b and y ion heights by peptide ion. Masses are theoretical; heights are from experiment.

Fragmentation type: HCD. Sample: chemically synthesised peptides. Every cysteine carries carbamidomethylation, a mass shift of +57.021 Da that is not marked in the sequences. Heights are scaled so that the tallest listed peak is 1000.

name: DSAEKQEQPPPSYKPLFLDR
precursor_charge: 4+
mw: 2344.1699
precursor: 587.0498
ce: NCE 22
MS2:
175.119   10 = y1 / 203.066   100 = b2 / 274.103   10 = b3 /
380.721   20 = y6++ / 394.675   40 = b7++ / 403.146   10 = b4 /
444.915   40 = y11+++ / 458.704   180 = b8++ / 477.266   720 = y12+++ /
507.230   60 = b9++ / 555.757   10 = b10++ / 618.343   190 = y10++ /
648.351   30 = y16+++ / 659.299   20 = b6 / 666.869   350 = y11++ /
686.018   40 = b18+++ / 691.365   100 = y17+++ / 715.044   270 = y18+++ /
715.396   1000 = y12++ / 760.435   20 = y6 / 779.425   10 = y13++ /
788.342   70 = b7 / 916.401   210 = b8
$$$$

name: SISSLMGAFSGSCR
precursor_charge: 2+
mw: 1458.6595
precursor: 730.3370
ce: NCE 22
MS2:
175.119   20 = y1 / 201.123   110 = b2 / 288.155   80 = b3 /
335.150   40 = y2 / 375.187   50 = b4 / 422.182   50 = y3 /
479.203   240 = y4 / 486.705   10 = y9++ / 488.271   150 = b5 /
543.247   30 = y10++ / 566.235   300 = y5 / 586.763   20 = y11++ /
619.312   160 = b6 / 630.279   250 = y12++ / 676.333   50 = b7 /
713.304   440 = y6 / 747.371   80 = b8 / 784.341   200 = y7 /
841.362   1000 = y8 / 894.439   50 = b9 / 972.403   810 = y9 /
981.471   60 = b10 / 1085.487   100 = y10 / 1172.519   80 = y11 /
1259.551   200 = y12
$$$$

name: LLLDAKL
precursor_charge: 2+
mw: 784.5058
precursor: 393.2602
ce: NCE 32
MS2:
132.102   50 = y1 / 227.175   710 = b2 / 260.197   870 = y2 /
280.176   20 = y5++ / 331.234   920 = y3 / 340.259   10 = b3 /
446.261   680 = y4 / 455.286   10 = b4 / 559.345   1000 = y5 /
654.419   40 = b6 / 672.429   310 = y6
$$$$

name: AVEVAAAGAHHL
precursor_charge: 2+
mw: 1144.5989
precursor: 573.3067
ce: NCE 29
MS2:
171.113   770 = b2 / 269.161   140 = y2 / 300.155   1000 = b3 /
303.161   10 = y6++ / 338.680   30 = y7++ / 374.198   90 = y8++ /
399.224   320 = b4 / 406.220   140 = y3 / 423.733   90 = y9++ /
470.261   190 = b5 / 477.257   60 = y4 / 488.254   290 = y10++ /
507.759   20 = b11++ / 534.278   430 = y5 / 537.788   60 = y11++ /
541.298   120 = b6 / 605.315   510 = y6 / 612.335   50 = b7 /
669.357   20 = b8 / 676.353   700 = y7 / 747.390   990 = y8 /
846.458   380 = y9 / 877.453   10 = b10 / 975.501   340 = y10
$$$$